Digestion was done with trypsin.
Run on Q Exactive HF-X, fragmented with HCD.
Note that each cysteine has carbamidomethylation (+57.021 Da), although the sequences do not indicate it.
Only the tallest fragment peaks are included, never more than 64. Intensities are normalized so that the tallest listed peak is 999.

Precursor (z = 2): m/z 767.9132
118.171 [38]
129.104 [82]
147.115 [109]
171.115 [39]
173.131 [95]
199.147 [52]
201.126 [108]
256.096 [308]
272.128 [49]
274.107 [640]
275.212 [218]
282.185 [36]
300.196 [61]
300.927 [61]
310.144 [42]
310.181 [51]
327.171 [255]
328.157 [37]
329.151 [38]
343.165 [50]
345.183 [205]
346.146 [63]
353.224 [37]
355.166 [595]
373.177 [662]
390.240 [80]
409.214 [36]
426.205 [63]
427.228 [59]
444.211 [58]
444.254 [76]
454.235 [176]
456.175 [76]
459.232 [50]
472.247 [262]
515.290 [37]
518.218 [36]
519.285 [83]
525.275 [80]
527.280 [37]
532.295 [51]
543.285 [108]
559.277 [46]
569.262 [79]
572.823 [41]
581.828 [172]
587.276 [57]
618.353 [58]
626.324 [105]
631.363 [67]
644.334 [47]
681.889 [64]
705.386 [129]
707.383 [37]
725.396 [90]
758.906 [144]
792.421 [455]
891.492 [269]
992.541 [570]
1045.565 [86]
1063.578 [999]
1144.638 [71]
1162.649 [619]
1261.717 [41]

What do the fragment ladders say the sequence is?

The neutral mass of the precursor (m/z 767.9132, 2+) is 1533.812 Da.

y series, C-terminal end first, starting from the mass of water plus a proton (19.018):
y1 147.115: +128.097 = K
y2 275.212: +128.097 = K
y3 390.240: +115.028 = D
y4 519.285: +129.045 = E
y5 618.353: +99.068 = V
y6 705.386: +87.033 = S
y7 792.421: +87.035 = S
y8 891.492: +99.071 = V
y9 992.541: +101.049 = T
y10 1063.578: +71.037 = A
y11 1162.649: +99.071 = V
y12 1261.717: +99.068 = V
The whole peptide (MH+) lies 273.10 above the last y ion, matching a gap, perhaps C(+57.02) + L/I, or S + W

From a start of one proton (1.007), the b ions read from the N-terminal end:
b(n) 274.107: +273.100 = a gap, perhaps C(+57.02) + L/I, or S + W
b(n) 373.177: +99.070 = V
b(n) 472.247: +99.070 = V
b(n) 543.285: +71.038 = A
b(n) 644.334: +101.049 = T

The steps fix [273.100]VVATVSSVEDKK, where a mass stands for residues that they leave open.

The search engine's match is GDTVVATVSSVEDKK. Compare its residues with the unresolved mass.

The gap of 273.100 is GDT, calculated 273.096.
The whole peptide comes to 1533.789 Da, against 1533.812 measured.

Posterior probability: 0.99
Peak assignments: y1-H2O = 129.10, y1 = 147.12, internal-VA = 171.12, internal-TV-CO = 173.13, internal-VV = 199.15, internal-TV = 201.13, b3-H2O = 256.10, b3 = 274.11, y2 = 275.21, internal-TVV-H2O = 282.19, internal-TVV = 300.20, a4 = 345.18, b4-H2O = 355.17, b4 = 373.18, y3 = 390.24, a5 = 444.25, b5-H2O = 454.24, b5 = 472.25, a6 = 515.29, y4 = 519.29, b6-H2O = 525.28, y10++ = 532.30, b6 = 543.29, y11-H2O++ = 572.82, y11++ = 581.83, y5 = 618.35, b7-H2O = 626.32, y12++ = 631.36, b7 = 644.33, y13++ = 681.89, y6 = 705.39, b8-H2O = 725.40, precursor-H2O++ = 758.91, y7 = 792.42, y8 = 891.49, y9 = 992.54, y10-H2O = 1045.57, y10 = 1063.58, y11-H2O = 1144.64, y11 = 1162.65, y12 = 1261.72